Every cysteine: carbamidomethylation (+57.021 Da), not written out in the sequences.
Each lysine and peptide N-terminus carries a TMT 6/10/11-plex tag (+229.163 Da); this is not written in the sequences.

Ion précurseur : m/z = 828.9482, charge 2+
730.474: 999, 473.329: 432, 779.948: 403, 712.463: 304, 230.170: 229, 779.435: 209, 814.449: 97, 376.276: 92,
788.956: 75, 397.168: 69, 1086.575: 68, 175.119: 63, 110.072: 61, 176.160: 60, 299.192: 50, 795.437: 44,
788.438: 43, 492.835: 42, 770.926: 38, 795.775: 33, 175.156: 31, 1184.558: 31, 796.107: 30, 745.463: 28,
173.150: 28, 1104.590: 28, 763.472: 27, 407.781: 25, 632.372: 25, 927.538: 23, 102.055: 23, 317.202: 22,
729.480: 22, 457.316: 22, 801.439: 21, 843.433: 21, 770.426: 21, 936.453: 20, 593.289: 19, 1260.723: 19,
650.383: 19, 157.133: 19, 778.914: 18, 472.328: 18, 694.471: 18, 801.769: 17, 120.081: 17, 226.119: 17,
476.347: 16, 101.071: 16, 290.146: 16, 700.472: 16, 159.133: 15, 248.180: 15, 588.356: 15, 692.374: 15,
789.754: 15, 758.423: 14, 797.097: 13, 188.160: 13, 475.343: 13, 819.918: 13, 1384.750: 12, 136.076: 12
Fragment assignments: 376.276 -> y1; 473.329 -> y2; 588.356 -> y3; 814.449 -> y5; 927.538 -> y6; 1260.723 -> y9; 397.168 -> b1; 593.289 -> b3; 843.433 -> b5; 1184.558 -> b8; 632.372 -> b4-H3PO4; 745.463 -> b5-H3PO4; 1086.575 -> b8-H3PO4; 779.948 -> parent-H3PO4^2; 102.055 -> imm(E); 110.072 -> imm(H); 230.170 -> whole tag
Candidate sequences:
- S[Phospho]PVHLPEDPK | 0.99
Mods: phosphorylation on S1; Chemical formula: C66[13C]8H120N15[15N]2O23P; Calculated mass: 1655.8690 Da; Intensity explained: 39%; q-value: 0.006; Neutral mass: 1655.882 Da; Order not fixed by the main ion series: P2-V3, P6-E7

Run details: The biological source of the sample is Mus musculus. Sample conditions: material: liver; extract: phosphopeptides (IMAC enrichment). The peptides result from digestion with trypsin. Fragmentation: HCD; instrument: Q Exactive Plus.